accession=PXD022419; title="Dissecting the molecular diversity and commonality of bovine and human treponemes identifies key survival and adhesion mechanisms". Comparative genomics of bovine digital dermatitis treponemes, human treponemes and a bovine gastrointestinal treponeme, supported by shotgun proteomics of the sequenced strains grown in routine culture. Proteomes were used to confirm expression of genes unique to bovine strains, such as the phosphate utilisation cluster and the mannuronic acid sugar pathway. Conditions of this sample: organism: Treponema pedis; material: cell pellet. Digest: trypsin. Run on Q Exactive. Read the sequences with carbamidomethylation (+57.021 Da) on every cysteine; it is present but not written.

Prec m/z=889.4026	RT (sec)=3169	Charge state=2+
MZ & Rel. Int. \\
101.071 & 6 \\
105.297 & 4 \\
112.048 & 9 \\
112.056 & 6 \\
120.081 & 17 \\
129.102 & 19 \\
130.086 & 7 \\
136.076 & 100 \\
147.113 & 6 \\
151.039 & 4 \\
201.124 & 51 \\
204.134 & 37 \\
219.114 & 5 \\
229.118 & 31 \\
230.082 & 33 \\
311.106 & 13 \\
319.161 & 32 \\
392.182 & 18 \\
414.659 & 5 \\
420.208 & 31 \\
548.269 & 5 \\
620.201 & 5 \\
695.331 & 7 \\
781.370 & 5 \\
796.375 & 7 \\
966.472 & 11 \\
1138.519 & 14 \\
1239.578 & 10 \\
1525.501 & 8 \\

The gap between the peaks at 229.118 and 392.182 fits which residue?
That is a gap of 163.064, so it matches tyrosine (Y) (residue mass 163.063).

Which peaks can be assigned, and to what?
y1 +K at 147.113; y2 +G at 204.134; y3 +N[Deamidated] at 319.161; y4 +T at 420.208; y5 +Q at 548.269; y6 +F at 695.331; y7 +T at 796.375; y9 +GL at 966.472; y11 +GD at 1138.519; y12 +T at 1239.578; b2 +DI at 229.118; b3 +Y at 392.182; y1-H2O at 129.102; y1-NH3 at 130.086; a2 at 201.124; internal-YM[Oxidation] at 311.106; immonium Q at 101.071; immonium F at 120.081; immonium Y at 136.076

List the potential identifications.
DIYM[Oxidation]TGDGLTFQTN[Deamidated]GK 99%

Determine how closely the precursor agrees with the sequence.
m/z calculated: 889.4011. Resulting error: +1.7 ppm.